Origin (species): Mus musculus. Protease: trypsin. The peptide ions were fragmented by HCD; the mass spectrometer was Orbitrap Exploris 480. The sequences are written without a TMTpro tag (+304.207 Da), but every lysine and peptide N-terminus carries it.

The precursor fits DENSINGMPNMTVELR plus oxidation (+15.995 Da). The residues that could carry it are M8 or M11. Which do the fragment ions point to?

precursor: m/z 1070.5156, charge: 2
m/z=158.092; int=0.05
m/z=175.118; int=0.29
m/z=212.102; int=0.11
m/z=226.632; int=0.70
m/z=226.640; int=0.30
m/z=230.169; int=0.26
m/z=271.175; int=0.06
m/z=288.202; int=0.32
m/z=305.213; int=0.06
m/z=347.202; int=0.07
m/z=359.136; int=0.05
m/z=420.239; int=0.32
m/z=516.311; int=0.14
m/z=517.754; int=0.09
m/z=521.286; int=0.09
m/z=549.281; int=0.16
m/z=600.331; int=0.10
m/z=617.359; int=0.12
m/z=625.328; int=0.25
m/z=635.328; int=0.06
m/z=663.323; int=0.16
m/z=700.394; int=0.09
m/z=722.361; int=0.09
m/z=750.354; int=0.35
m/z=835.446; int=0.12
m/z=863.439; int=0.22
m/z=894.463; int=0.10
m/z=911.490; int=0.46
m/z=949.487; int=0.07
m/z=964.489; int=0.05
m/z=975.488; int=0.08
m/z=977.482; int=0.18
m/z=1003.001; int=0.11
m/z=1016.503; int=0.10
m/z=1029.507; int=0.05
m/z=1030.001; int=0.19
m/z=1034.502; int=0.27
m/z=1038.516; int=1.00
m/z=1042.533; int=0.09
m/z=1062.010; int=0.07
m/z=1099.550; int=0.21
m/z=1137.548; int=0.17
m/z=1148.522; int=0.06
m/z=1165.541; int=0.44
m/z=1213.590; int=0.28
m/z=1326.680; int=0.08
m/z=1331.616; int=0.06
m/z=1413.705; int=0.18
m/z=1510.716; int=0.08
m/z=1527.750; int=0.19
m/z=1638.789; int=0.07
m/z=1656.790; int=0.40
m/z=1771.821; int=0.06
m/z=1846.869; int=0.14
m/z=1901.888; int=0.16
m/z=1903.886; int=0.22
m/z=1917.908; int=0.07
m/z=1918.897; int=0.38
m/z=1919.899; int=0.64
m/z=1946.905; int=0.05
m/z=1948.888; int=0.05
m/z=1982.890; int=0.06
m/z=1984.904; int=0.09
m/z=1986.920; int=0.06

Take y8 at 975.488 and b8 at 1165.541: this evidence fits M11 and not M8. The location is M11: DENSINGMPNM(ox)TVELR.

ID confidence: very high
Marked peaks:
- 158.09: y1-NH3
- 175.12: y1
- 271.18: y2-NH3
- 288.20: y2
- 305.21: tag ion
- 359.14: int PNM(ox)
- 420.24: b1
- 516.31: y4
- 521.29: a2
- 549.28: b2
- 600.33: y5-NH3
- 617.36: y5
- 635.33: a3
- 663.32: b3
- 700.39: y6-CH4SO
- 722.36: a4
- 750.35: b4
- 835.45: a5
- 863.44: b5
- 911.49: y8-CH4SO
- 949.49: a6
- 975.49: y8
- 977.48: b6
- 1034.50: b7
- 1038.52: precursor-CH4SO++
- 1042.53: y9-CH4SO
- 1062.01: precursor-NH3++
- 1099.55: y10-CH4SO
- 1137.55: a8
- 1148.52: b8-NH3
- 1165.54: b8
- 1213.59: y11-CH4SO
- 1326.68: y12-CH4SO
- 1413.71: y13-CH4SO
- 1527.75: y14-CH4SO
- 1656.79: y15-CH4SO
- 1948.89: b15-NH3